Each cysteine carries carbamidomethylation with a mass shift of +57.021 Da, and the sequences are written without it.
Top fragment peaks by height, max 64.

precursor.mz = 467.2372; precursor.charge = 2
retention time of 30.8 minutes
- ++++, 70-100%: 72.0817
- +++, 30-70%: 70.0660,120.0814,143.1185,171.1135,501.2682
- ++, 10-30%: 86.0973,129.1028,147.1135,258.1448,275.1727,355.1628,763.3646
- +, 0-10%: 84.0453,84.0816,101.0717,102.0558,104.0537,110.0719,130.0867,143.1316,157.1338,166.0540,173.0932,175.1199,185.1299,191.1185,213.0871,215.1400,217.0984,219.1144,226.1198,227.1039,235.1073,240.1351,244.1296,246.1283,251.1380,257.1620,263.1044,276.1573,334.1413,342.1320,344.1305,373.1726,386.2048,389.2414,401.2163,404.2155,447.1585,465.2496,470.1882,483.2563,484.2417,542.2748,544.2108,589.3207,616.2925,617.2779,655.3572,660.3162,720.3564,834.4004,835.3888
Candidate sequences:
  VAFDPEQK: 99%
Mass error: -0.5 ppm | Backbone bonds with an ion: 7 of 7 | Protein match: Ribosomal RNA processing protein 1 homolog B (RRP1B, Q14684) | Position in protein: 713-720 | Neutral mass: 932.460 Da
Marked peaks:
- y1, 147.1135
- y2, 275.1727
- y3, 404.2155
- y4, 501.2682
- y4++, 251.1380
- y5, 616.2925
- y6, 763.3646
- y7, 834.4004
- b2, 171.1135
- y1-H2O, 129.1028
- y1-NH3, 130.0867
- y2-H2O, 257.1620
- y2-NH3, 258.1448
- y3-H2O, 386.2048
- y4-H2O, 483.2563
- y4-NH3, 484.2417
- a2, 143.1185
- int. AF-CO, 191.1185
- int. DP, 213.0871
- int. AF, 219.1144
- int. PE, 227.1039
- int. FD-CO, 235.1073
- int. FD, 263.1044
- int. AFD, 334.1413
- int. DPE, 342.1320
- int. PEQ, 355.1628
- int. DPEQ, 470.1882
- immonium P, 70.0660
- immonium V, 72.0817
- immonium E-H2O, 84.0453
- immonium K-NH3, 84.0816
- immonium Q, 101.0717
- immonium E, 102.0558
- immonium F, 120.0814

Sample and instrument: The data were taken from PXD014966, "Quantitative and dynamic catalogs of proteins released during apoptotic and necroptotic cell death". Source organism: Homo sapiens. Enzymatic digestion was performed using trypsin. Spectra were acquired by HCD fragmentation.